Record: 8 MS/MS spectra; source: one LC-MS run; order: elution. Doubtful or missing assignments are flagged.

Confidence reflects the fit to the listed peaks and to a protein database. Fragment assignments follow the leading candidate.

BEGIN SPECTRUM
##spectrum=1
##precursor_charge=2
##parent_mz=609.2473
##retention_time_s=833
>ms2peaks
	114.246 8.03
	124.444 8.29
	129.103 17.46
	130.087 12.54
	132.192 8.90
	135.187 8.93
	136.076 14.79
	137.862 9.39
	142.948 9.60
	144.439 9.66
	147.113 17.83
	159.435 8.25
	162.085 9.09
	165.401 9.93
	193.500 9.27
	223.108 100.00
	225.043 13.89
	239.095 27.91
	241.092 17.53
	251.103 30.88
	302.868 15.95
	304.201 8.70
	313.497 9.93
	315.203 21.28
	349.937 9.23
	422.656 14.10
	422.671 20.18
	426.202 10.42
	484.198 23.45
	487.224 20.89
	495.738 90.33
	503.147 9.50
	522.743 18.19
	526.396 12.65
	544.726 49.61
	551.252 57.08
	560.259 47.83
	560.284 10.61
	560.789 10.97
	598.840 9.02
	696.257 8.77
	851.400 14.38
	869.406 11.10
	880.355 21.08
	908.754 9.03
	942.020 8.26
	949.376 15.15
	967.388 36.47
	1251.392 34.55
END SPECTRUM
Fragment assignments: 129.103 y(1)-H2O | 130.087 y(1)-NH3 | 136.076 Imm-Y | 147.113 y(1) | 223.108 a(2) | 251.103 b(2) | 315.203 y(3) | 484.198 y(9)^2+ | 560.259 precursor-H3PO4^2+ | 869.406 y(9)-H3PO4 | 880.355 y(8) | 949.376 y(9)-H2O | 967.388 y(9)
Candidate: SYSSSHSS(+79.97)PAK
Match probability: 45%
Could also be: SYSSSHS(+79.97)SPAK, 25%; SYSSS(+79.97)HSSPAK, 15%

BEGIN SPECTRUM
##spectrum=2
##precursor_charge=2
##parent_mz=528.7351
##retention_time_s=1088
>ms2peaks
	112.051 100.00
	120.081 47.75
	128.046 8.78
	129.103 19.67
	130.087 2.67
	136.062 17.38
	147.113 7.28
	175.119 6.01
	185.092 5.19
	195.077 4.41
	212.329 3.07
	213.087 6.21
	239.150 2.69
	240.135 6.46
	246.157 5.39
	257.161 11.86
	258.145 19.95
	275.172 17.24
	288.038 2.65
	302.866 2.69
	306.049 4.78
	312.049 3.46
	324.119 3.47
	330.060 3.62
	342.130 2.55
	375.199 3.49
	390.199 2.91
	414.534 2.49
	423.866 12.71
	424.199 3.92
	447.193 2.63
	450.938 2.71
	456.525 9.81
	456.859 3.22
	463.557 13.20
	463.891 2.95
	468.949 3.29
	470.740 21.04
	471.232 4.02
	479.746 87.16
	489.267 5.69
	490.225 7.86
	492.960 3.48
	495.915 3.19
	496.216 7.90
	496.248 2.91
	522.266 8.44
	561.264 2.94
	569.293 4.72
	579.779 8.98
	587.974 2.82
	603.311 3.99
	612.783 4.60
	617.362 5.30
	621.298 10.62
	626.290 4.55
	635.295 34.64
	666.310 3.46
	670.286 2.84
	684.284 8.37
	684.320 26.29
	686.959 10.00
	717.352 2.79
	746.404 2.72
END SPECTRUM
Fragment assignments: 129.103 y(1)-H2O | 130.087 y(1)-NH3 | 147.113 y(1) | 213.087 b(2)-H3PO4 | 257.161 y(2)-H2O | 258.145 y(2)-NH3 | 275.172 y(2) | 342.130 b(3)-H3PO4 | 390.199 y(3) | 479.746 precursor-H3PO4^2+ | 489.267 y(4) | 569.293 b(5)-H3PO4 | 617.362 y(5) | 684.320 b(6)-H3PO4 | 746.404 y(6)
Candidate: (+42.01)-S(+79.97)TEKVDQK
Match probability: 75%
Could also be: (+42.01)-ST(+79.97)EKVDQK, 25%

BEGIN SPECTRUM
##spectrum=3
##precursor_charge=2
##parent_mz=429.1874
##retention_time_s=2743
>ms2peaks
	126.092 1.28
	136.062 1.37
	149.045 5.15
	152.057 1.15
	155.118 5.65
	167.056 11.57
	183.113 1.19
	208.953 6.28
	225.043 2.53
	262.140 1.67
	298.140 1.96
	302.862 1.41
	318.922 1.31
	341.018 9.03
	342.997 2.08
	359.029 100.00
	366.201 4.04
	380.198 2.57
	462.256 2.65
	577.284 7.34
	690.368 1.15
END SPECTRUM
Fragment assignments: 183.113 b(2)-H3PO4 | 262.140 y(2) | 298.140 b(3)-H3PO4 | 380.198 precursor-H3PO4^2+ | 462.256 y(4) | 577.284 y(5) | 690.368 y(6)
Candidate: S(+79.97)LDSLDK
Match probability: 70%
Could also be: S(+79.97)LDSIDK, 20%

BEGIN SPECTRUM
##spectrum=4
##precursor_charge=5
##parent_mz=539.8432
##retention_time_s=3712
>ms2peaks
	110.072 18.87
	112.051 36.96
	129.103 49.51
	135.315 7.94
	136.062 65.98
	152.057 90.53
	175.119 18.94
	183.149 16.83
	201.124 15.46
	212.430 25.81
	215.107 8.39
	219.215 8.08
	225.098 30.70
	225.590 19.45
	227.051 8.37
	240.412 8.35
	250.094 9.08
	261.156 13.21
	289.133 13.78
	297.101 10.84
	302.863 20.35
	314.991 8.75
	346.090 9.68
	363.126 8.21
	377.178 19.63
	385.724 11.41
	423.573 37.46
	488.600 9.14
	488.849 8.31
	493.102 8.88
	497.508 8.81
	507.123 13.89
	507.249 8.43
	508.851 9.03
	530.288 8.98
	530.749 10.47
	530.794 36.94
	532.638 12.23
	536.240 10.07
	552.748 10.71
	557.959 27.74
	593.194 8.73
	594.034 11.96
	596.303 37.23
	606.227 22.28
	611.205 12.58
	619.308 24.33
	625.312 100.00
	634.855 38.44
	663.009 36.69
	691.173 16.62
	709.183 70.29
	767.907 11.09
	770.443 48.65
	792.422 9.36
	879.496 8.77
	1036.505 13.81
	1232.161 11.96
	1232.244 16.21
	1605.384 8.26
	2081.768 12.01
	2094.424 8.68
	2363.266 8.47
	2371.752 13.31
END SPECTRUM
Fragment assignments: 110.072 Imm-H | 129.103 y(1)-H2O | 201.124 internal-LS | 225.098 b(2) | 261.156 y(2) | 289.133 internal-C(+57.02)K | 346.090 b(6)-H2O^2+ | 385.724 y(7)^2+ | 423.573 y(11)^3+ | 507.123 b(4) | 508.851 b(13)^3+ | 536.240 precursor-H2O^5+ | 557.959 y(14)^3+ | 596.303 y(15)^3+ | 611.205 b(6)-H3PO4 | 625.312 y(16)^3+ | 634.855 y(11)^2+ | 663.009 y(17)^3+ | 691.173 b(6)-H2O | 709.183 b(6) | 767.907 y(13)^2+ | 770.443 y(7)
Candidate: SHS(+79.97)DSDLSDHHEPIC(+57.02)KPGLELNK
Match probability: 90%
Could also be: S(+79.97)HSDSDLSDHHEPIC(+57.02)KPGLELNK, 5%

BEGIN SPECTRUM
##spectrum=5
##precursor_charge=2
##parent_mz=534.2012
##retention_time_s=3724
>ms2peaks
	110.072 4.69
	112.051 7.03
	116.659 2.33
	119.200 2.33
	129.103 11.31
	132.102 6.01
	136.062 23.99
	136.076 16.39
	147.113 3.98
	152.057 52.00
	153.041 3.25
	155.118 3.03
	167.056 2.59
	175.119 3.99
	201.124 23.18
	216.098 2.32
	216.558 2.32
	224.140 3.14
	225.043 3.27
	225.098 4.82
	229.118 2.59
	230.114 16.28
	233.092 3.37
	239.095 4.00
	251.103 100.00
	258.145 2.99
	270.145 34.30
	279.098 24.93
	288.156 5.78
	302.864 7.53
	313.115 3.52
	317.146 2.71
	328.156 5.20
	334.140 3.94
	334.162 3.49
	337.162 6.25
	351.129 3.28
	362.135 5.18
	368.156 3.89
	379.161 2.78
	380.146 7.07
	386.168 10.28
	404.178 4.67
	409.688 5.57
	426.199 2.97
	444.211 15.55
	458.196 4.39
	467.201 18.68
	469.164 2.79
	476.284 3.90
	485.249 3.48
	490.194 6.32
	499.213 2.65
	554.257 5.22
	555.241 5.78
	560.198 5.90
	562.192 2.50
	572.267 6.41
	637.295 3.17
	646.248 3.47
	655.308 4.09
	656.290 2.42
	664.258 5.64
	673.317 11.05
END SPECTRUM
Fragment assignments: 132.102 y(1) | 136.076 Imm-Y | 201.124 y(2)-H3PO4 | 251.103 a(2) | 279.098 b(2) | 288.156 y(3)-H3PO4 | 317.146 internal-TQS | 362.135 b(3)-H2O | 380.146 b(3) | 404.178 internal-TQSS | 490.194 b(4)-H2O | 560.198 y(5) | 664.258 b(6)-H2O
Candidate: DYTQSSSS(+79.97)L
Match probability: 50%
Could also be: DYTQSSS(+79.97)SL, 25%; DYTQSS(+79.97)SSL, 10%; DYTQS(+79.97)SSSL, 10%

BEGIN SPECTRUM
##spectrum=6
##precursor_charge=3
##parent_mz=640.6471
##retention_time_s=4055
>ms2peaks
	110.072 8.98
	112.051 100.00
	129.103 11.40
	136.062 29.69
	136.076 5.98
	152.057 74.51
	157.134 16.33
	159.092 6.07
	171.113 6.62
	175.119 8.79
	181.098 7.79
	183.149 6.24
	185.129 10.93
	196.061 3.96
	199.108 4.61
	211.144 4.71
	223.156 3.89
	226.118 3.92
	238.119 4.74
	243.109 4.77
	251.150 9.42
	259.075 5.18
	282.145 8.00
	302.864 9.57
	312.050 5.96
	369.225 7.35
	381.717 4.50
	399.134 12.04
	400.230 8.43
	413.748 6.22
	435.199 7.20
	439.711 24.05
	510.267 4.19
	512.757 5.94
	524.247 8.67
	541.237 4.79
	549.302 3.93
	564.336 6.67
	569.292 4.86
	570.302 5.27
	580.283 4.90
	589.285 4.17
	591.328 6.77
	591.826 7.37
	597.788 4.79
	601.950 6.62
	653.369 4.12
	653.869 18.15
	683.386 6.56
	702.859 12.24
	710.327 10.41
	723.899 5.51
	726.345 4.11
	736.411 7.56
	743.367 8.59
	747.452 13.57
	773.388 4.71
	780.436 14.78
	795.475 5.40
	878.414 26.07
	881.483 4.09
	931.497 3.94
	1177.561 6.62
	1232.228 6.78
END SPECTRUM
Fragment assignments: 157.134 a(2) | 175.119 y(1) | 185.129 b(2) | 243.109 internal-GGQ | 400.230 y(3) | 439.711 y(7)^2+ | 510.267 b(6)-H2O | 570.302 y(5)-H3PO4 | 580.283 y(10)-H2O^2+ | 589.285 y(10)^2+ | 683.386 y(6)-H3PO4 | 726.345 b(8)-NH3 | 743.367 b(8) | 780.436 y(7)-H3PO4 | 878.414 y(7) | 881.483 y(8)-H3PO4 | 1177.561 y(10)
Candidate: LAGGQTSQPTTPLTS(+79.97)PQR
Match probability: 75%
Could also be: LAGGQTSQPTTPLT(+79.97)SPQR, 15%

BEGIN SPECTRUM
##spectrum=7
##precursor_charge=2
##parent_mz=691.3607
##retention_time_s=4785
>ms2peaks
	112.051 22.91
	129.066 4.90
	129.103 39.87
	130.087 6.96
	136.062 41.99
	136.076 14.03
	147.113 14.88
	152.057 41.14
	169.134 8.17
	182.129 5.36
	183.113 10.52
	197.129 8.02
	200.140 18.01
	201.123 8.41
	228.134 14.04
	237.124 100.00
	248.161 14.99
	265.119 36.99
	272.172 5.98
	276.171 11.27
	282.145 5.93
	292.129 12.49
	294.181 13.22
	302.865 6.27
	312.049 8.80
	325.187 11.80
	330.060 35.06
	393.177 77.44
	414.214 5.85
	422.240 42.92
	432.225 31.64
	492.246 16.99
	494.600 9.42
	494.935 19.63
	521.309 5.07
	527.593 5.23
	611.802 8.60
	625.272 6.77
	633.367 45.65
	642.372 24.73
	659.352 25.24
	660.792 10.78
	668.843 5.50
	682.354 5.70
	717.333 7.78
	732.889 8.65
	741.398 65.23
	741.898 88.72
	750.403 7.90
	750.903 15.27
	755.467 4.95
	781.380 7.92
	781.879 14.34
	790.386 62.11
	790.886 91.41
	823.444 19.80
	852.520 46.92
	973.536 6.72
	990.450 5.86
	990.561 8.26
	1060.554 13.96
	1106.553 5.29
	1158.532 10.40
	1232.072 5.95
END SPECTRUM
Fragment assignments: 129.103 y(1)-H2O | 130.087 y(1)-NH3 | 147.113 y(1) | 248.161 y(2) | 276.171 b(2) | 432.225 b(4)-H3PO4 | 642.372 precursor-H3PO4^2+ | 682.354 precursor-H2O^2+ | 755.467 y(7) | 852.520 y(8) | 1106.553 y(10)
Candidate: KFSS(+79.97)PPPLSITK
Match probability: 75%
Could also be: KFS(+79.97)SPPPLSITK, 15%

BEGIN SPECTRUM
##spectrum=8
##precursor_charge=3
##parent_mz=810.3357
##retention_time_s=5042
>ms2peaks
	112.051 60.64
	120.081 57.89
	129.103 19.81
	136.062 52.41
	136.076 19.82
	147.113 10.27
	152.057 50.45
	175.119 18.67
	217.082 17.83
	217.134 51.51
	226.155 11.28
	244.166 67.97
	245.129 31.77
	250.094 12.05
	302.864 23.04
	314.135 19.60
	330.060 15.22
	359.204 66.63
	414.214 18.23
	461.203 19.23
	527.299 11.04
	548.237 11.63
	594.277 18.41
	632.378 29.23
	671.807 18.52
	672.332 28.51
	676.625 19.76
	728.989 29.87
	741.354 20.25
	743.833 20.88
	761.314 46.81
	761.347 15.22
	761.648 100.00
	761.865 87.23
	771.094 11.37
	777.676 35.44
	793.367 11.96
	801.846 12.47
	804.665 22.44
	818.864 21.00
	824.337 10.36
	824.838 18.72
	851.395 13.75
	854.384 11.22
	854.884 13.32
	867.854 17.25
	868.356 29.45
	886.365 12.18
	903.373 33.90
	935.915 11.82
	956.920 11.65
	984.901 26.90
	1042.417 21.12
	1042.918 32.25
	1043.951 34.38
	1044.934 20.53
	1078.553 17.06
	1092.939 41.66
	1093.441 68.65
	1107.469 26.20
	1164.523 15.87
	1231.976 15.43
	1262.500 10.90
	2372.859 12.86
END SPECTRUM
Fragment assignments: 120.081 Imm-F | 129.103 y(1)-H2O | 136.076 Imm-Y | 147.113 y(1) | 217.134 a(2) | 226.155 y(2)-H2O | 244.166 y(2) | 245.129 b(2) | 314.135 internal-PTD | 461.203 b(4) | 548.237 internal-PTDYA | 761.314 y(20)^3+ | 761.648 y(20)^3+ 13C | 777.676 precursor-H3PO4^3+ | 804.665 precursor-NH3^3+ | 818.864 y(15)-H3PO4^2+ | 824.337 y(14)^2+ | 824.838 y(14)^2+ 13C | 854.384 y(16)-H3PO4^2+ | 854.884 y(16)-H3PO4^2+ 13C | 867.854 y(15)^2+ | 868.356 y(15)^2+ 13C | 903.373 y(16)^2+ | 935.915 y(17)-H3PO4^2+ | 984.901 y(17)^2+ | 1042.417 y(18)^2+ | 1042.918 y(18)^2+ 13C | 1043.951 y(19)-H3PO4^2+ | 1092.939 y(19)^2+ | 1093.441 y(19)^2+ 13C
Candidate: FPTDYASTSEDEFGSNRNS(+79.97)PK
Match probability: 65%
Could also be: FPTDYASTSEDEFGS(+79.97)NRNSPK, 15%

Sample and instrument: organism=Homo sapiens. Sample details: material: brain tissue, entorhinal cortex; clinical group: Alzheimer's disease (Braak stage III-IV); extract: Fe(III)-IMAC phosphopeptide enrichment. The proteins were cleaved with trypsin. Fragmentation by HCD; spectra measured on Q Exactive HF.